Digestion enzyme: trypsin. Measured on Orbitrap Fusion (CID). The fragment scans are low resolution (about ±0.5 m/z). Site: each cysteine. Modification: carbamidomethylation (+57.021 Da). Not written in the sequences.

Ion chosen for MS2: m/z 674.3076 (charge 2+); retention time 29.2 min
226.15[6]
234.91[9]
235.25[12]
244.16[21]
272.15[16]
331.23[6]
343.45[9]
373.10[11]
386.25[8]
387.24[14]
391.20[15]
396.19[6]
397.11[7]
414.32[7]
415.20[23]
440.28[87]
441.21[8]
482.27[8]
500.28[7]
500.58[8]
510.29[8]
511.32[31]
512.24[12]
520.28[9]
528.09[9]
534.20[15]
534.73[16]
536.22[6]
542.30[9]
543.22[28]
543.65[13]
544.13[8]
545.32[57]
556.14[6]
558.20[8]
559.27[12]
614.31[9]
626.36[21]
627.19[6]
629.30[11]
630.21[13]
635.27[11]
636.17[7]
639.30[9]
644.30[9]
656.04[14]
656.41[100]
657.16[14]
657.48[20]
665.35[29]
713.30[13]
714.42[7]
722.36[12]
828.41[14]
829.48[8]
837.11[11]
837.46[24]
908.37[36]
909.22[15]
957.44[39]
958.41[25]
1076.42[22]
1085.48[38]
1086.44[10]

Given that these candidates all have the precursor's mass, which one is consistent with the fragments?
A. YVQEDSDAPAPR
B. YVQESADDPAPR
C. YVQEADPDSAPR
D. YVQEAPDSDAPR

Answer: A, YVQEDSDAPAPR.

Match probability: 99%
What each peak is: a2 235.25, y2 272.15, b3-H2O 373.10, b3 391.20, y4 440.28, y4 iso1 441.21, y5 511.32, y5 iso1 512.24, b4 520.28, y10^2 543.22, y6 626.36, y6 iso1 627.19, b5 635.27, parent-H2O^2 665.35, y7 713.30, y7 iso1 714.42, b6 722.36, y8 828.41, y8 iso1 829.48, b7 837.46, b8 908.37, b8 iso1 909.22, y9 957.44, y9 iso1 958.41, b10 1076.42, y10 1085.48, y10 iso1 1086.44